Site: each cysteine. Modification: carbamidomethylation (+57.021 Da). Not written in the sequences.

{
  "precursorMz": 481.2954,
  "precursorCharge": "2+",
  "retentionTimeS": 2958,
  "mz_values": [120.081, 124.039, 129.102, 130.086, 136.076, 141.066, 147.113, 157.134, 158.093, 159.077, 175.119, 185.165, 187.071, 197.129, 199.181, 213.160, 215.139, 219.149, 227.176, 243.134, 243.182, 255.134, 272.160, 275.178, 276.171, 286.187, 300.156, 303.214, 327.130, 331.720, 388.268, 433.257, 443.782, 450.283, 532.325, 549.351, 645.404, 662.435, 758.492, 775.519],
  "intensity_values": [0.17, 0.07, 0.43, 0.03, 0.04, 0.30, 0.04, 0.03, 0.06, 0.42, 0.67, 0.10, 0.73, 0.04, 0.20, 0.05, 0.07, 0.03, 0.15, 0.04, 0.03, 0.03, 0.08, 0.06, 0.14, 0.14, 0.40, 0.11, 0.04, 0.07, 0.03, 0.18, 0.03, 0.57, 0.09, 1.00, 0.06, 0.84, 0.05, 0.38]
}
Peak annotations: 175.12 = y1 +R, 303.21 = y2 +K, 450.28 = y3 +F, 549.35 = y4 +V, 275.18 = y4^2, 662.44 = y5 +L, 331.72 = y5^2, 775.52 = y6 +L, 388.27 = y6^2, 187.07 = b2 +GE, 300.16 = b3 +L, 158.09 = y1-17, 286.19 = y2-17, 433.26 = y3-17, 532.33 = y4-17, 645.40 = y5-17, 758.49 = y6-17, 443.78 = y7-18^2, 159.08 = a2, 272.16 = a3, 185.17 = internal LV-28, 199.18 = internal LL-28, 213.16 = internal LV, 215.14 = internal EL-28, 227.18 = internal LL, 243.13 = internal EL, 276.17 = internal FK, 120.08 = imm. F
Proposed peptide: GELLVFKR, 99%
PTMs: none | Intensity explained: 86% | Backbone bonds with an ion: 6 of 7 | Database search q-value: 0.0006 | Organism: Treponema denticola | Residues the ladder does not order: G1-E2

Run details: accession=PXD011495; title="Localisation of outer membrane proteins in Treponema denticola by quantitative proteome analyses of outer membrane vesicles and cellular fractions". Derived from Treponema denticola ATCC 35405. Recorded for this sample: strain: ATCC 35405. The sample was digested using trypsin. For these measurements the instrument was Q Exactive and fragmentation was done by HCD.